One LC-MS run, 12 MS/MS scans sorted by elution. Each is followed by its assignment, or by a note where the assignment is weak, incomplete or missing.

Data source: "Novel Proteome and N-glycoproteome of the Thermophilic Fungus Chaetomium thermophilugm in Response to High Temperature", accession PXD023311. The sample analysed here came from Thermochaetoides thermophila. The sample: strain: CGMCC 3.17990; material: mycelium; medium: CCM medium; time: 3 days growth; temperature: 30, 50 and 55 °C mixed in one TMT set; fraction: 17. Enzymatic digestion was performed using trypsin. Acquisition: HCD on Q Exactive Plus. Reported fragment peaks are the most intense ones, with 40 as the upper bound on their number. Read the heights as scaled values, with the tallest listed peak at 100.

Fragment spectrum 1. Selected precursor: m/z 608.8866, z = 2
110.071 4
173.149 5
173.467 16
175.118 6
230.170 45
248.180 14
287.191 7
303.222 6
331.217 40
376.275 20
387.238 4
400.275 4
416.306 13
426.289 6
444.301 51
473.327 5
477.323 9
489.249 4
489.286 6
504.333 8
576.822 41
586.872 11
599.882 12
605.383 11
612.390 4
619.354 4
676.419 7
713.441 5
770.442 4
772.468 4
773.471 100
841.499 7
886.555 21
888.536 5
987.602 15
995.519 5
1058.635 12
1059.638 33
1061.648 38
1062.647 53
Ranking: {"[TMT6plex]-TLPATQK[TMT6plex]": "99%"}
Identified fragments: 376.275 -> y1 | 504.333 -> y2 | 605.383 -> y3 | 676.419 -> y4 | 773.471 -> y5 | 387.238 -> y5^2 | 886.555 -> y6 | 331.217 -> b1 | 444.301 -> b2 | 612.390 -> b4 | 713.441 -> b5 | 841.499 -> b6 | 426.289 -> b2-H2O | 303.222 -> a1 | 416.306 -> a2 | 599.882 -> precursor-H2O^2 | 230.170 -> cleaved tag

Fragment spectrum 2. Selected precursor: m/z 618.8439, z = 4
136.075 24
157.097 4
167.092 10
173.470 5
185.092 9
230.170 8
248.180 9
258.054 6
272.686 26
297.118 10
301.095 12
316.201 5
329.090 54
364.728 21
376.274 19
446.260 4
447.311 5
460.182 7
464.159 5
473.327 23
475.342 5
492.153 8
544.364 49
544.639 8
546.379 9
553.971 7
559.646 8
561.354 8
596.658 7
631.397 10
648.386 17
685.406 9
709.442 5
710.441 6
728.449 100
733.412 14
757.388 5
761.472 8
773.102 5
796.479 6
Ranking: {"[TMT6plex]-LAPSERPLDISGH[Carbamidomethyl]QPDPK[TMT6plex]": "25%", "[TMT6plex]-LAPSE[Carbamidomethyl]RPLDISGHQPDPK[TMT6plex]": "5%"}
Identified fragments (top candidate): 376.274 -> y1 | 473.327 -> y2 | 685.406 -> y4 | 733.412 -> b12^2 | 553.971 -> b13^3 | 596.658 -> b14^3 | 230.170 -> cleaved tag

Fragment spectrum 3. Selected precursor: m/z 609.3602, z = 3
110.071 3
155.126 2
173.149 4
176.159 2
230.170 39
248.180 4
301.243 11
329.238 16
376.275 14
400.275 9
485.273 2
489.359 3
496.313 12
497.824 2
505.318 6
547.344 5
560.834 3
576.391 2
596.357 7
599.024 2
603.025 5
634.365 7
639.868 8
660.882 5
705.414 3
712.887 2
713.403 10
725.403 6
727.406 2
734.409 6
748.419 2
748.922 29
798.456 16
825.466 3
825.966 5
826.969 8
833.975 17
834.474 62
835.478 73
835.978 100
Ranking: {"[TMT6plex]-VAFSAEK[TMT6plex]EEK[TMT6plex] isolated at M+1": "99%"}
Identified fragments: 376.275 -> y1 | 505.318 -> y2 | 496.313 -> y4^2 | 560.834 -> y5^2 | 639.868 -> y7^2 | 713.403 -> y8^2 | 748.922 -> y9^2 | 329.238 -> b1 | 400.275 -> b2 | 547.344 -> b3 | 705.414 -> b5 | 596.357 -> b7^2 | 660.882 -> b8^2 | 725.403 -> b9^2 | 301.243 -> a1 | 603.025 -> precursor-H2O^3 | 230.170 -> cleaved tag

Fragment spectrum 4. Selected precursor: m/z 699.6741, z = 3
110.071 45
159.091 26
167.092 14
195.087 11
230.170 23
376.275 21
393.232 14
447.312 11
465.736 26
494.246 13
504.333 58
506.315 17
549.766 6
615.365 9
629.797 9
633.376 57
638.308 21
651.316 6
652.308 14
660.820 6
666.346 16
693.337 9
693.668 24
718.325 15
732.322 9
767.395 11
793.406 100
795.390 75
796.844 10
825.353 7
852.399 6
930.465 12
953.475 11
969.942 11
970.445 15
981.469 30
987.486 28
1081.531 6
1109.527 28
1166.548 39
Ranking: {"[TMT6plex]-YIC[Carbamidomethyl]EWQGHC[Carbamidomethyl]EGAK[TMT6plex] isolated at M+1": "99%"}
Identified fragments: 376.275 -> y1 | 447.312 -> y2 | 504.333 -> y3 | 633.376 -> y4 | 793.406 -> y5 | 930.465 -> y6 | 465.736 -> y6^2 | 987.486 -> y7 | 494.246 -> y7^2 | 651.316 -> y9^2 | 852.399 -> y12^2 | 393.232 -> b1 | 506.315 -> b2 | 666.346 -> b3 | 795.390 -> b4 | 981.469 -> b5 | 1109.527 -> b6 | 1166.548 -> b7 | 652.308 -> b8^2 | 732.322 -> b9^2 | 796.844 -> b10^2 | 825.353 -> b11^2 | 615.365 -> y4-H2O | 549.766 -> y8-NH3^2 | 767.395 -> a4 | 953.475 -> a5 | 1081.531 -> a6 | 693.337 -> precursor-H2O^3 | 693.668 -> precursor-NH3^3 | 167.092 -> internal-GH-CO | 195.087 -> internal-GH | 110.071 -> immonium H | 159.091 -> immonium W | 230.170 -> cleaved tag

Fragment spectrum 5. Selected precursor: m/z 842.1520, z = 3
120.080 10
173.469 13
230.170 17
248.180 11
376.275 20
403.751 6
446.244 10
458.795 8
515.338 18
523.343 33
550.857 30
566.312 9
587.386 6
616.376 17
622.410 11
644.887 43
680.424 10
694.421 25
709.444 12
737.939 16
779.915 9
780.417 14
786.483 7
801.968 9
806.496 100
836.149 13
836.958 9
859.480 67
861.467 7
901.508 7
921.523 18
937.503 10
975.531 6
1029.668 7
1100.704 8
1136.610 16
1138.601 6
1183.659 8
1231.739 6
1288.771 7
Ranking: {"[TMT6plex]-TDK[TMT6plex]LLAMGVSQDPSVFK[TMT6plex] isolated at M+1": "99%"}
Identified fragments: 376.275 -> y1 | 523.343 -> y2 | 622.410 -> y3 | 709.444 -> y4 | 806.496 -> y5 | 403.751 -> y5^2 | 921.523 -> y6 | 1136.610 -> y8 | 446.244 -> b2 | 458.795 -> b4^2 | 1029.668 -> b5 | 515.338 -> b5^2 | 1100.704 -> b6 | 550.857 -> b6^2 | 1231.739 -> b7 | 616.376 -> b7^2 | 1288.771 -> b8 | 644.887 -> b8^2 | 694.421 -> b9^2 | 737.939 -> b10^2 | 801.968 -> b11^2 | 859.480 -> b12^2 | 836.149 -> precursor-NH3^3 | 120.080 -> immonium F | 230.170 -> cleaved tag

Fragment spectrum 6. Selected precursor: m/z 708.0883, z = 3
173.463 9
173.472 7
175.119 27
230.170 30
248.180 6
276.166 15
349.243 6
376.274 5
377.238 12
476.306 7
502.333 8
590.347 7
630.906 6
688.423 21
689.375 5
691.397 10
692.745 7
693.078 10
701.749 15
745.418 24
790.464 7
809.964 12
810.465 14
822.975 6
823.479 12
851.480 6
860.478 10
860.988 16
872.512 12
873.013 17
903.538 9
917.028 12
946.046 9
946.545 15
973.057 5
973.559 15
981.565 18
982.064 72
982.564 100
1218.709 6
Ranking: {"[TMT6plex]-FVNTVLK[TMT6plex]DNETLLR isolated at M+2": "99%"}
Identified fragments: 175.119 -> y1 | 502.333 -> y4 | 745.418 -> y6 | 822.975 -> y12^2 | 872.512 -> y13^2 | 377.238 -> b1 | 476.306 -> b2 | 590.347 -> b3 | 691.397 -> b4 | 790.464 -> b5 | 630.906 -> b7^2 | 688.423 -> b8^2 | 809.964 -> b10^2 | 860.478 -> b11^2 | 917.028 -> b12^2 | 851.480 -> b11-H2O^2 | 349.243 -> a1 | 701.749 -> precursor-NH3^3 | 230.170 -> cleaved tag | 810.465 -> b10^2 M+1 | 823.479 -> y12^2 M+1 | 873.013 -> y13^2 M+1

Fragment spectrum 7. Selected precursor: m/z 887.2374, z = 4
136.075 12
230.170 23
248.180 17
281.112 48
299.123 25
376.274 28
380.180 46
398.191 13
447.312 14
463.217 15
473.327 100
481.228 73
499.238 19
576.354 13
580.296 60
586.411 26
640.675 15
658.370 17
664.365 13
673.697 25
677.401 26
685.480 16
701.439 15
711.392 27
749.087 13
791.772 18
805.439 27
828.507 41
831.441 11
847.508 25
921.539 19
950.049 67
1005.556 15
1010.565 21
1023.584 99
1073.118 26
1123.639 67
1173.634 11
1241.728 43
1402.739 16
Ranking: {"[TMT6plex]-TK[TMT6plex]NPWPNVDAH[Carbamidomethyl]SGVLLQYYGLTEAK[TMT6plex]": "30%", "[TMT6plex]-TK[TMT6plex]NPWPNVD[Carbamidomethyl]AHSGVLLQYYGLTEAK[TMT6plex]": "5%"}
Identified fragments (top candidate): 376.274 -> y1 | 447.312 -> y2 | 576.354 -> y3 | 677.401 -> y4 | 847.508 -> y6 | 1010.565 -> y7 | 1173.634 -> y8 | 640.675 -> b13^3 | 673.697 -> b14^3 | 711.392 -> b15^3 | 749.087 -> b16^3 | 791.772 -> b17^3 | 136.075 -> immonium Y | 230.170 -> cleaved tag

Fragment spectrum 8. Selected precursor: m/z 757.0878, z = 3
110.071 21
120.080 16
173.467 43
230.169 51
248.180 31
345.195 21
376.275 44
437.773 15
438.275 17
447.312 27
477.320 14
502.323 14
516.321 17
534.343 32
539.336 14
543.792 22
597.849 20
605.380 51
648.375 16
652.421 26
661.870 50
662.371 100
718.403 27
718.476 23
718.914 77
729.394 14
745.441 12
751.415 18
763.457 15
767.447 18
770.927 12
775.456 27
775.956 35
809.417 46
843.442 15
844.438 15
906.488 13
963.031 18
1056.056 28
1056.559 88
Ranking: {"[TMT6plex]-DIAAENPNVTLIDLYK[TMT6plex] with a sodium ion in place of a proton (+21.982 Da) (unlocalised)": "40%"}
Identified fragments: 376.275 -> y1 | 539.336 -> y2 | 652.421 -> y3 | 770.927 -> y11^2 | 906.488 -> y14^2 | 963.031 -> y15^2 | 345.195 -> b1 | 729.394 -> b5 | 843.442 -> b6 | 751.415 -> precursor-NH3^3 | 230.169 -> cleaved tag | 844.438 -> b6 M+1

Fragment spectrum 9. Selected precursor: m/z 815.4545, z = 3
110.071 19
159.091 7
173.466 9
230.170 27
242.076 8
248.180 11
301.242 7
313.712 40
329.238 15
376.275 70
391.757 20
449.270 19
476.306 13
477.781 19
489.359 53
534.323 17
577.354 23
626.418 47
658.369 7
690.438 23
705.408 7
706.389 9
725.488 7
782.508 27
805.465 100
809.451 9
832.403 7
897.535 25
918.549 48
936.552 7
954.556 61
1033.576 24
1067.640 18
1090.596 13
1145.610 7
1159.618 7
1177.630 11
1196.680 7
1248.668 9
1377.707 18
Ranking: {"[TMT6plex]-VFTLDLNGSAELGN[Deamidated]GVHIK[TMT6plex] isolated at M+1": "90%"}
Identified fragments: 376.275 -> y1 | 489.359 -> y2 | 626.418 -> y3 | 313.712 -> y3^2 | 725.488 -> y4 | 782.508 -> y5 | 391.757 -> y5^2 | 897.535 -> y6 | 449.270 -> y6^2 | 954.556 -> y7 | 477.781 -> y7^2 | 1067.640 -> y8 | 534.323 -> y8^2 | 1196.680 -> y9 | 706.389 -> y12^2 | 329.238 -> b1 | 476.306 -> b2 | 577.354 -> b3 | 690.438 -> b4 | 805.465 -> b5 | 918.549 -> b6 | 1159.618 -> b9-NH3 | 301.242 -> a1 | 809.451 -> precursor-NH3^3 | 110.071 -> immonium H | 230.170 -> cleaved tag

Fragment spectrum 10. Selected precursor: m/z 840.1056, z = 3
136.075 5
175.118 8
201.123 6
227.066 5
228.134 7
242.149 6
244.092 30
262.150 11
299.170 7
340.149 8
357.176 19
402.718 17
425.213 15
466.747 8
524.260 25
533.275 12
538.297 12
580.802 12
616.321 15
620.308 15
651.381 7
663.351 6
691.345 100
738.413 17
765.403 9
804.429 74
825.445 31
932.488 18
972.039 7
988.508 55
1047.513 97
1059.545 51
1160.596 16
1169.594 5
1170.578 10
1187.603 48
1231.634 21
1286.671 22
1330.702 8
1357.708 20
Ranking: {"[TMT6plex]-STDSALQDIAVQAYSSLLYSR isolated at M+1": "99%"}
Identified fragments: 175.118 -> y1 | 262.150 -> y2 | 425.213 -> y3 | 538.297 -> y4 | 651.381 -> y5 | 738.413 -> y6 | 825.445 -> y7 | 988.508 -> y8 | 1059.545 -> y9 | 1187.603 -> y10 | 1286.671 -> y11 | 1357.708 -> y12 | 533.275 -> b3 | 620.308 -> b4 | 691.345 -> b5 | 804.429 -> b6 | 932.488 -> b7 | 1047.513 -> b8 | 1160.596 -> b9 | 1231.634 -> b10 | 1330.702 -> b11 | 1169.594 -> y10-H2O | 1170.578 -> y10-NH3 | 663.351 -> a5 | 201.123 -> internal-SL | 228.134 -> internal-VQ | 242.149 -> internal-LQ | 244.092 -> internal-QD | 299.170 -> internal-AVQ | 357.176 -> internal-LQD | 136.075 -> immonium Y

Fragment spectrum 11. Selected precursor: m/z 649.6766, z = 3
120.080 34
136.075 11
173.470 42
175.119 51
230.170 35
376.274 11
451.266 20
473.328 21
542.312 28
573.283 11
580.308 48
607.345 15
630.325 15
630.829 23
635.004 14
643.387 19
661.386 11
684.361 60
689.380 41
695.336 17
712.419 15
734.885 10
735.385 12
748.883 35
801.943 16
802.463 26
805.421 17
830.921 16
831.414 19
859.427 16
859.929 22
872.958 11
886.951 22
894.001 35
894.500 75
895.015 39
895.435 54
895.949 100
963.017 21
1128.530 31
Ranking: {"[TMT6plex]-GPGTFLPAFLDELYR with a sodium ion in place of a proton (+21.982 Da); the site is not settled": "90%"}
Identified fragments: 175.119 -> y1 | 451.266 -> y3 | 580.308 -> y4 | 573.283 -> y9^2 | 830.921 -> y14^2 | 542.312 -> b4 | 689.380 -> b5 | 802.463 -> b6 | 1128.530 -> y9-NH3 | 661.386 -> a5 | 120.080 -> immonium F | 136.075 -> immonium Y | 230.170 -> cleaved tag

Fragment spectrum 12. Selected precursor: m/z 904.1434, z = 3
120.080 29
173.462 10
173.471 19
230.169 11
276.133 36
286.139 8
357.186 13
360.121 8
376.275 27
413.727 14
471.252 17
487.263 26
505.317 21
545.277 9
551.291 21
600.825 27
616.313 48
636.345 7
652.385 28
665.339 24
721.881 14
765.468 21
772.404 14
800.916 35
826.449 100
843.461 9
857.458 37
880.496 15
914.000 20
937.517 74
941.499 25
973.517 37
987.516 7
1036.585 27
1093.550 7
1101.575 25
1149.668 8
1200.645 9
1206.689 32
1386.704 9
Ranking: {"[TMT6plex]-RPASNADPYQITGIIM[Oxidation]ETIFGAV isolated at M+1": "90%"}
Identified fragments: 941.499 -> b7 | 471.252 -> b7^2 | 665.339 -> b10^2 | 721.881 -> b11^2 | 772.404 -> b12^2 | 800.916 -> b13^2 | 857.458 -> b14^2 | 914.000 -> b15^2 | 987.516 -> b16^2 | 1093.550 -> b18-H2O^2 | 276.133 -> internal-FGA | 120.080 -> immonium F | 230.169 -> cleaved tag